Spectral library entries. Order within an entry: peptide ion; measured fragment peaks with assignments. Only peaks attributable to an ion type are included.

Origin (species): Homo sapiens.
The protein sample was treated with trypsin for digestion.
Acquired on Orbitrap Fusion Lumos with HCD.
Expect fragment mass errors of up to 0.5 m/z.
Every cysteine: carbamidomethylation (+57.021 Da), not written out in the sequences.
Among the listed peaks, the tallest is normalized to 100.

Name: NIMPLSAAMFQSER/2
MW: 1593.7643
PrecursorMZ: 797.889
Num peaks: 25
175.1 4 y1
200.2 52 a2
211.2 7 b2-NH3
228.2 38 b2
341.3 6 b3-H2O
342.2 8 b3-NH3
359.2 13 b3
360.2 3 b3 iso1
391.3 4 y3
618.9 6 y11²⁺
666.4 6 y5
684.4 5 y12²⁺
868.5 13 y7
869.4 4 y7 iso1
939.5 12 y8
940.5 5 y8 iso1
1026.5 27 y9
1027.5 12 y9 iso1
1139.6 10 y10
1140.6 5 y10 iso1
1219.7 3 y11-NH3
1236.6 100 y11
1237.7 50 y11 iso1
1367.7 17 y12
1368.7 10 y12 iso1
ID confidence: 99%